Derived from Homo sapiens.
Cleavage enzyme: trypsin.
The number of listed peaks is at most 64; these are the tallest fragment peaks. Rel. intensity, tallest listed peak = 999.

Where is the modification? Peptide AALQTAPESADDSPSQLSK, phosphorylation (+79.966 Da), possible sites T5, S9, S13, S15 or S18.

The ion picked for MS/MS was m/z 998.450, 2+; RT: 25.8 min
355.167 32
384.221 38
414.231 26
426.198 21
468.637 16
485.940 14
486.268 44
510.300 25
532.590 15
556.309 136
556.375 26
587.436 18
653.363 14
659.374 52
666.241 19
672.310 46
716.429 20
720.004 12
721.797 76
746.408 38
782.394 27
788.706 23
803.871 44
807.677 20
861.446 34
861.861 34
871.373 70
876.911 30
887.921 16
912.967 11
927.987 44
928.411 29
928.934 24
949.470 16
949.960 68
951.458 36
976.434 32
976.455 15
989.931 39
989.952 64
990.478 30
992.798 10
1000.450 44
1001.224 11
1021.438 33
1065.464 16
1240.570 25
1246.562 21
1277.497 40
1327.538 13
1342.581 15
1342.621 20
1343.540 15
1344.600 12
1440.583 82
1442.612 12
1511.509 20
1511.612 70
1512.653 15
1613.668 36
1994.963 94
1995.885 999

A fit to b6 at 556.309, y13 at 1440.583 and y14 at 1511.612 is obtained with S9 and not with T5. The site that agrees with y7 at 746.408, y8 at 861.446 and y9 at 976.455 is S9 and not S13. Evidence: y6 at 659.374, y7 at 746.408 and y8 at 861.446. Fits S9. Does not fit S15. The modified residue is S9: AALQTAPES[Phospho]ADDSPSQLSK.

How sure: near certain, 98%
Annotation: [(384.221, "b4"), (556.309, "b6"), (653.363, "b7"), (659.374, "y6"), (746.408, "y7"), (782.394, "b8"), (861.446, "y8"), (861.861, "y16-H2O^2"), (949.470, "prec-H3PO4^2"), (976.455, "y9"), (989.931, "prec-NH3^2"), (1342.621, "y13-H3PO4"), (1343.540, "y12"), (1440.583, "y13"), (1511.612, "y14"), (1995.885, "prec")]